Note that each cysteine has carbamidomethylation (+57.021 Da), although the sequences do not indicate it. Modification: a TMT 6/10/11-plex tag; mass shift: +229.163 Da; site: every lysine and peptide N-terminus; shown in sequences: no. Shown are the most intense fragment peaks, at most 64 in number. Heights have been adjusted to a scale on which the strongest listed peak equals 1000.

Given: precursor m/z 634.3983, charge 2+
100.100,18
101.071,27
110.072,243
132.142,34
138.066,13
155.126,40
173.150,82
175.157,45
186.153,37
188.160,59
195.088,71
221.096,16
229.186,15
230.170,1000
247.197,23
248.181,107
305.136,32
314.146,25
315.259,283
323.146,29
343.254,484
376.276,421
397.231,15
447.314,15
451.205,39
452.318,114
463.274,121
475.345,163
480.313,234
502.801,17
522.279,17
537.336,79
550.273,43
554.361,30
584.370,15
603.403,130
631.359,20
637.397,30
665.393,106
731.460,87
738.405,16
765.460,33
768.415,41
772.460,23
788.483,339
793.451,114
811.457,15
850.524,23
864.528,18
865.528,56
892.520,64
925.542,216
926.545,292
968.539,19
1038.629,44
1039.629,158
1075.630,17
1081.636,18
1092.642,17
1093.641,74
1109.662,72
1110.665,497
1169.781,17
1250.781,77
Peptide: LHGQQVK (confidence 99%)
Mods: only the fixed ones | Theoretical neutral mass: 1266.7814 Da | Precursor error: +0.5 ppm | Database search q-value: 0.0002 | Precursor neutral mass: 1266.782 Da
Fragment annotation: immonium Q = 101.071, immonium H = 110.072, internal-HG = 195.088, whole tag = 230.170, internal-GQQ = 314.146, a1 = 315.259, internal-HGQ = 323.146, b1 = 343.254, y1 = 376.276, b5²⁺ = 397.231, internal-HGQQ = 451.205, a2 = 452.318, y6²⁺ = 463.274, y2 = 475.345, b2 = 480.313, b3 = 537.336, y3 = 603.403, a4 = 637.397, b4 = 665.393, y4 = 731.460, a5 = 765.460, y5 = 788.483, b5 = 793.451, a6 = 864.528, b6 = 892.520, y6 = 925.542

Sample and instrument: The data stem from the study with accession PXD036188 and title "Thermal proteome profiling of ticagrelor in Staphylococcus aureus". Source species: Staphylococcus aureus. The sample: tmt mix: ticagrelor doses and temperatures (2D thermal proteome profiling). Peptides were generated by digestion with trypsin. Measured on Q Exactive.